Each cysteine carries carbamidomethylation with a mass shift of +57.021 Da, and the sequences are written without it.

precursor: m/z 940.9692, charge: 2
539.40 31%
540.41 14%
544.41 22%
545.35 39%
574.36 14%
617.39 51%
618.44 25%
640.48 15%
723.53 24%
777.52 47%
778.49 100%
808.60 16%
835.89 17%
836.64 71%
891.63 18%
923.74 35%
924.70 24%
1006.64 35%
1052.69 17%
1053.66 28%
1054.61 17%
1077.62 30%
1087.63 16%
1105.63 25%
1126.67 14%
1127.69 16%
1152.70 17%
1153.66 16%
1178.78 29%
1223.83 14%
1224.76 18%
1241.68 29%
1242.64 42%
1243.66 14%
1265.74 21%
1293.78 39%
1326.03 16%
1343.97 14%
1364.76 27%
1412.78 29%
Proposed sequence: GVSLLGIDSVYCPMDVR
Reliability: 0.90
Mods: only the fixed ones | Elemental formula: C81H133N21O26S2 | Intensity explained: 17% | Protein match: Putative quinone oxidoreductase YhfP (yhfP, O07615) | Taxon: Bacillus subtilis | Residues the ladder does not order: G1-I7, S9-Y11, P13-R17
What each peak is:
| m/z | ion |
|---|---|
| 617.39 | y5 |
| 777.52 | y6 |
| 1241.68 | y10 |
| 618.44 | y5 13C |
| 640.48 | b7 |
| 1126.67 | y9 |

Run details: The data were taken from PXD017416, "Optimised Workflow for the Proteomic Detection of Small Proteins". The material is from Bacillus subtilis subsp. subtilis str. 168. Sample details: strain: 168 trp+; material: cells; extract: trypsin digest; method: LTQ Orbitrap Elite, CID. Enzyme: trypsin. Peptides were fragmented with CID. Fragment m/z values are accurate only to about 0.5.